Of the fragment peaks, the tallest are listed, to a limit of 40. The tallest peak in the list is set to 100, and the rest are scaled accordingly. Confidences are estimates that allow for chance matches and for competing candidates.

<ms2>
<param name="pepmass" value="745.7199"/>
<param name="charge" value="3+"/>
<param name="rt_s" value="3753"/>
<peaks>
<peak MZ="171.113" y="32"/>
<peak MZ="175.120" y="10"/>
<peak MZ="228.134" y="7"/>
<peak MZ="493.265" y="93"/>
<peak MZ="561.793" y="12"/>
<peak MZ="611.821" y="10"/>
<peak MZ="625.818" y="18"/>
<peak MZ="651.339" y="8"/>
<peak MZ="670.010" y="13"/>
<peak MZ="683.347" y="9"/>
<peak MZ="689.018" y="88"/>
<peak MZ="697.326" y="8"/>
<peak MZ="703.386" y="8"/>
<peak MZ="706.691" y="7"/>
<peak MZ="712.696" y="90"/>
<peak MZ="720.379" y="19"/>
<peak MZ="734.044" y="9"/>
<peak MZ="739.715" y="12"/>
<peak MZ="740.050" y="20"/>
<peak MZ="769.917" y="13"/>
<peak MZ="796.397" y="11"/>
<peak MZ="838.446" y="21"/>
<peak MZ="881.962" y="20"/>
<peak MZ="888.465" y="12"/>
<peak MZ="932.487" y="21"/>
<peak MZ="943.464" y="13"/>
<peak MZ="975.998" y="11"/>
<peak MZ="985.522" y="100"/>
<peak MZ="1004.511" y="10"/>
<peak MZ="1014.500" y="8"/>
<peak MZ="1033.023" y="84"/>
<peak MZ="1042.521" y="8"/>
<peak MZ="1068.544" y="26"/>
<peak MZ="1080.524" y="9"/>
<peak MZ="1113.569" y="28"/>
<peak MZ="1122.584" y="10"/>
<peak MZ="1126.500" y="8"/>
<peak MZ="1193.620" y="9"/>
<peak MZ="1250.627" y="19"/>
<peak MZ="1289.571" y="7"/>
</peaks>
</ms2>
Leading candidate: VAGGSTSHVFVAHPGQQWTIR (99%)
PTMs: none
Molecular formula: C100H151N31O28
Monoisotopic mass: 2234.1345 Da
Precursor error: +1.5 ppm
Matched intensity: 92%
Backbone bonds with an ion: 16 of 20
From protein: Fibronectin type-III domain-containing protein (WBGene00107389, A0A8R1UDF7)
Annotated peaks: 175.12 = y1; 703.39 = y5; 888.47 = y7; 985.52 = y8; 493.27 = y8²⁺; 1122.58 = y9; 561.79 = y9²⁺; 1193.62 = y10; 720.38 = y12²⁺; 769.92 = y13²⁺; 838.45 = y14²⁺; 881.96 = y15²⁺; 932.49 = y16²⁺; 976.00 = y17²⁺; 1004.51 = y18²⁺; 670.01 = y18³⁺; 1033.02 = y19²⁺; 689.02 = y19³⁺; 1068.54 = y20²⁺; 712.70 = y20³⁺; 171.11 = b2; 228.13 = b3; 697.33 = b8; 796.40 = b9; 943.46 = b10; 1042.52 = b11; 1113.57 = b12; 1250.63 = b13; 625.82 = b13²⁺; 739.72 = precursor-H2O³⁺; 740.05 = precursor-NH3³⁺

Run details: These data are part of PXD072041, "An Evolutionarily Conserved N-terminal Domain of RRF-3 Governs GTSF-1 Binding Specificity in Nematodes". The study's record names Caenorhabditis briggsae and Pristionchus pacificus. Sample conditions: material: whole animals (gravid adults); genotype: wild type; treatment: IgG control (rabbit IgG); time: adult; extract: immunoprecipitation. Protease for the digest: trypsin. Run on Q Exactive Plus, fragmented with HCD.